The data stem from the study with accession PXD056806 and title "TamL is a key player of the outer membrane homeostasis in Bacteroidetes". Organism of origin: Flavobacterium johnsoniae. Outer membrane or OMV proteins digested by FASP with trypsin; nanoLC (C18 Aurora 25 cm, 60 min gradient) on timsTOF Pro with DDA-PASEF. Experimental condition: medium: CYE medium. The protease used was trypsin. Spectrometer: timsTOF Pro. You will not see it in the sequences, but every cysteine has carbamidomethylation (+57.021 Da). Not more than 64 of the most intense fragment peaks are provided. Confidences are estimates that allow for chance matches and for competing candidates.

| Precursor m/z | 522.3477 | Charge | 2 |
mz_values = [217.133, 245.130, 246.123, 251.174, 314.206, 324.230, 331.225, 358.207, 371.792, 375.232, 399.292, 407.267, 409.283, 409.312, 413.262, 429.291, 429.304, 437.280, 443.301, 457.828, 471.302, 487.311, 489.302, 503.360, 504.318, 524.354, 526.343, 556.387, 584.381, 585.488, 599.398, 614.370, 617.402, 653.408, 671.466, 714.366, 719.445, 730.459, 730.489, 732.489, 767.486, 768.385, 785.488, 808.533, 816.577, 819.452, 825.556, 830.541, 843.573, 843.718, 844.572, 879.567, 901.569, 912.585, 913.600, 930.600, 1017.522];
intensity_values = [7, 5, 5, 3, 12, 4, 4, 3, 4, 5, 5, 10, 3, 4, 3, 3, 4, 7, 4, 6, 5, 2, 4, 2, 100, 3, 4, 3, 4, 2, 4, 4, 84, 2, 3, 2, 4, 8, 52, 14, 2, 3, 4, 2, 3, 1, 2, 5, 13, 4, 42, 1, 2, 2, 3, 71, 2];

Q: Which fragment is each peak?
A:
504.318 y4
617.402 y5
930.600 y8
730.489 y6
843.573 y7
314.206 b3
407.267 y3
217.133 int PF-CO
245.130 int PF
324.230 int LLP
409.283 b4-H2O
912.585 y8-H2O
879.567 b8-H2O

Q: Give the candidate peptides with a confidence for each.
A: ISLLLPFLK
Match confidence: 0.99

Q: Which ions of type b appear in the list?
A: b3.

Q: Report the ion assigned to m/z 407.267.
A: The m/z 407.267 peak is y3, meaning the last 3 residues (FLK), charge 1+.

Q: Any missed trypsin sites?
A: Count: 0.

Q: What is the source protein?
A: WGR domain protein (Fjoh_4733, A5FAP3), residues 101 to 109.